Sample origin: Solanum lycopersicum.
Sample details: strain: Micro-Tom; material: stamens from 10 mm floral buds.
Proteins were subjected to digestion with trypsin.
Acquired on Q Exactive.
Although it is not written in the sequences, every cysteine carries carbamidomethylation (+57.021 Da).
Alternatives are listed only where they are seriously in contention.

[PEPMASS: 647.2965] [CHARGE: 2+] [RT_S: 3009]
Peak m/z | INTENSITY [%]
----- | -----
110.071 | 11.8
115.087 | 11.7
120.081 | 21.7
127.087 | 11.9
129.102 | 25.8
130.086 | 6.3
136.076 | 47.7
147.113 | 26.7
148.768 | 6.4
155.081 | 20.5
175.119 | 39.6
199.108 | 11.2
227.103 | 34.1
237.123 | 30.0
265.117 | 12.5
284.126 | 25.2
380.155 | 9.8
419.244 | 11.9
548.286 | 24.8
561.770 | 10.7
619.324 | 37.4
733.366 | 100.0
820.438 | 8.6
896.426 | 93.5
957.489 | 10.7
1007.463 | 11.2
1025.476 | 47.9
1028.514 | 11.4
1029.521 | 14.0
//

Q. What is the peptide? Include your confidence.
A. GGGPEYNAEMLR
Confidence: confident

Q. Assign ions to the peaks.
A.
- internal GP-CO, 127.087
- imm(Y), 136.076
- internal GP, 155.081
- y1, 175.119
- internal PE-CO, 199.108
- internal PE, 227.103
- internal GPE, 284.126
- b5-H2O, 380.155
- y3, 419.244
- y4, 548.286
- y9++, 561.770
- y5, 619.324
- y6, 733.366
- y7, 896.426
- y8-H2O, 1007.463
- y8, 1025.476

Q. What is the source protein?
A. anthranilate phosphoribosyltransferase (LOC101257271, A0A3Q7H148), residues 322 to 333.

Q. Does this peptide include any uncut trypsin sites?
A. It has none.